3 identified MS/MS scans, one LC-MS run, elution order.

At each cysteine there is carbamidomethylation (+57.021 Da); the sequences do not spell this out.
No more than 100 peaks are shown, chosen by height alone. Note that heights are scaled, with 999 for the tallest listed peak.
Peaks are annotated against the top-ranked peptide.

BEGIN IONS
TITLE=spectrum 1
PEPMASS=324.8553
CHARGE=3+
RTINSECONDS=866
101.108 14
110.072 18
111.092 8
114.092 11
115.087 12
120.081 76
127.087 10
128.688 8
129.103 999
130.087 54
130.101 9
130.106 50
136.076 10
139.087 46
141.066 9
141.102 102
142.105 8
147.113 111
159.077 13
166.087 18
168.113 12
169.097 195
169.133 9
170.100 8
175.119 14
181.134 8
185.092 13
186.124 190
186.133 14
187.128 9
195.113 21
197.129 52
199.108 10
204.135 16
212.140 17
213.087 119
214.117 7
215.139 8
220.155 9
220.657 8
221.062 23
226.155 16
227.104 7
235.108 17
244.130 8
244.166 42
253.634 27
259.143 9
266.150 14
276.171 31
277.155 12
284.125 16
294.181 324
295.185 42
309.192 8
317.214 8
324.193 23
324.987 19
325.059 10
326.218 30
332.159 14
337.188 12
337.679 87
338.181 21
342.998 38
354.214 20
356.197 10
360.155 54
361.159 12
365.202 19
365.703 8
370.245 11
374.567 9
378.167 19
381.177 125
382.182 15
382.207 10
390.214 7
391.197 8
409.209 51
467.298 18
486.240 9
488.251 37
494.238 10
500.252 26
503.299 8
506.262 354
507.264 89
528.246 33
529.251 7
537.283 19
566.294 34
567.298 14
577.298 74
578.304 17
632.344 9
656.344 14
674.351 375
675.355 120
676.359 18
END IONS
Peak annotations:
147.113 → y1
294.181 → y2
409.209 → y3
506.262 → y4
253.634 → y4 2+
577.298 → y5
674.351 → y6
337.679 → y6 2+
467.298 → b5
129.103 → y1-H2O
130.087 → y1-NH3
276.171 → y2-H2O
277.155 → y2-NH3
391.197 → y3-H2O
488.251 → y4-H2O
656.344 → y6-H2O
141.102 → b3-H2O 2+
169.097 → internal PA
185.092 → internal PD-CO
186.124 → internal GK
213.087 → internal PD
226.155 → internal KP
266.150 → internal PAP
284.125 → internal APD
354.214 → internal GKPA
360.155 → internal PDF
381.177 → internal PAPD
528.246 → internal PAPDF
101.108 → Imm-K
120.081 → Imm-F
130.106 → y1-H2O M+1
170.100 → internal PA M+1
187.128 → internal GK M+1
295.185 → y2 M+1
338.181 → y6 2+ M+1
361.159 → internal PDF M+1
382.182 → internal PAPD M+1
507.264 → y4 M+1
529.251 → internal PAPDF M+1
578.304 → y5 M+1
675.355 → y6 M+1
676.359 → y6 M+2
Interpretation: IGKPAPDFK 99%
Elemental formula: C46H73N11O12
From protein: Peroxiredoxin-2 (PRDX2, P32119)
Location: 8-16

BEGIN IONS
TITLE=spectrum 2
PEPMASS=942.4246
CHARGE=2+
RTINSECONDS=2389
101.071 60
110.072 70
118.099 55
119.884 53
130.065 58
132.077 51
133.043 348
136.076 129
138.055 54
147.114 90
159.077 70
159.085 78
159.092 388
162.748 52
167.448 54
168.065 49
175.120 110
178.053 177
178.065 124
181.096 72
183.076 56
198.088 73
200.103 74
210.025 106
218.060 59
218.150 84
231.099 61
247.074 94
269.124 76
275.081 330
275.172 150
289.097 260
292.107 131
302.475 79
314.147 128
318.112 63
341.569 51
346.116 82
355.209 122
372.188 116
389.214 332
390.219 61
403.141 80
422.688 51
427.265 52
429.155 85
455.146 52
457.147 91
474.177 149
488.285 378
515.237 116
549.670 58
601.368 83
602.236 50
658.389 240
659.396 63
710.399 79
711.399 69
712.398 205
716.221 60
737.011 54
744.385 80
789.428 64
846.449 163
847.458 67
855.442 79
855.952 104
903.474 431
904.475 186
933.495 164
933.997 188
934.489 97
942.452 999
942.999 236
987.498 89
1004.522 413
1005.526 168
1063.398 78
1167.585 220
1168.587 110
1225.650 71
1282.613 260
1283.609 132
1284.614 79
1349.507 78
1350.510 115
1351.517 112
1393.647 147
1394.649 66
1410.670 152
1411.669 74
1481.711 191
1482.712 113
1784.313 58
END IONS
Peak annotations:
147.114 → y1
218.150 → y2
275.172 → y3
389.214 → y4
488.285 → y5
601.368 → y6
658.389 → y7
789.428 → y8
846.449 → y9
903.474 → y10
1004.522 → y11
1167.585 → y12
1282.613 → y13
1410.670 → y14
1481.711 → y15
275.081 → b3
403.141 → b4
474.177 → b5
602.236 → b6
372.188 → y4-NH3
987.498 → y11-NH3
1393.647 → y14-NH3
457.147 → b5-NH3
159.077 → internal TG
200.103 → internal QA
218.060 → internal GC
289.097 → internal CQ
346.116 → internal GCQ
101.071 → Imm-Q
133.043 → Imm-C(cam)
136.076 → Imm-Y
390.219 → y4 M+1
659.396 → y7 M+1
847.458 → y9 M+1
904.475 → y10 M+1
1005.526 → y11 M+1
1168.587 → y12 M+1
1283.609 → y13 M+1
1284.614 → y13 M+2
1394.649 → y14-NH3 M+1
1411.669 → y14 M+1
1482.712 → y15 M+1
Interpretation: GGCQAQDYTGGMGIVNGAK 99%
Elemental formula: C76H122N24O28S2
From protein: Adipocyte enhancer-binding protein 1 (AEBP1, Q8IUX7)
Location: 832-850

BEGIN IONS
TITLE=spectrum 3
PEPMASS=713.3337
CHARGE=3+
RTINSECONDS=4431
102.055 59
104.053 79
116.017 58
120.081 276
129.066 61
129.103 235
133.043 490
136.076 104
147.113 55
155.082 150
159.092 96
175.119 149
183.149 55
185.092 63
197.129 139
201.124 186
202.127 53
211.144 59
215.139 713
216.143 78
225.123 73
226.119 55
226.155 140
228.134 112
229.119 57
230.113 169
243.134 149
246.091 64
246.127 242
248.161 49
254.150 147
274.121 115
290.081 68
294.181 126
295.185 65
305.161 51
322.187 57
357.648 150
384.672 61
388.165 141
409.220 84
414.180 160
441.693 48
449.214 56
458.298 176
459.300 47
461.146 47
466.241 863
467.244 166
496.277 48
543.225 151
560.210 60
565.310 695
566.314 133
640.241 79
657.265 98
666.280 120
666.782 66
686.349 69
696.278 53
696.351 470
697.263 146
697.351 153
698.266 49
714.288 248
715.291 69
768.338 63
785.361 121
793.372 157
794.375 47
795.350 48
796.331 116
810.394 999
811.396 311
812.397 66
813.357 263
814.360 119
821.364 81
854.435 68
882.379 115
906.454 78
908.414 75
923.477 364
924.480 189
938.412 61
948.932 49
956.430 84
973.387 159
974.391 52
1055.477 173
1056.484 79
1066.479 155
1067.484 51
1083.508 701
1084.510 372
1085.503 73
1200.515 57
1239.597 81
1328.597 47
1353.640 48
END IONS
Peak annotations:
175.119 → y1
322.187 → y2
409.220 → y3
466.241 → y4
565.310 → y5
696.351 → y6
810.394 → y7
923.477 → y8
1083.508 → y9
1239.597 → y11
1353.640 → y12
243.134 → b2
496.277 → b5
1055.477 → b10
1328.597 → b12
305.161 → y2-NH3
449.214 → y4-NH3
793.372 → y7-NH3
906.454 → y8-NH3
1066.479 → y9-NH3
225.123 → b2-H2O
938.412 → b9-H2O
102.055 → a1
215.139 → a2
155.082 → internal PG
183.149 → internal IP-CO
211.144 → internal IP
228.134 → internal IN
246.091 → internal NM
246.127 → internal CI-CO
254.150 → internal PGV
274.121 → internal CI
290.081 → internal CE
388.165 → internal CIN
414.180 → internal PGVC
461.146 → internal CENG
543.225 → internal PGVCE
657.265 → internal PGVCEN
104.053 → Imm-M
120.081 → Imm-F
133.043 → Imm-C(cam)
216.143 → a2 M+1
467.244 → y4 M+1
566.314 → y5 M+1
697.351 → y6 M+1
794.375 → y7-NH3 M+1
811.396 → y7 M+1
812.397 → y7 M+2
924.480 → y8 M+1
1056.484 → b10 M+1
1067.484 → y9-NH3 M+1
1084.510 → y9 M+1
Interpretation: EIPGVCENGVCINMVGSFR 99%
Elemental formula: C89H144N26O29S3
From protein: Fibrillin-1 (FBN1, P35555)
Location: 1772-1790

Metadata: Derived from Homo sapiens. Proteins were proteolysed with trypsin. The instrument used was Q Exactive.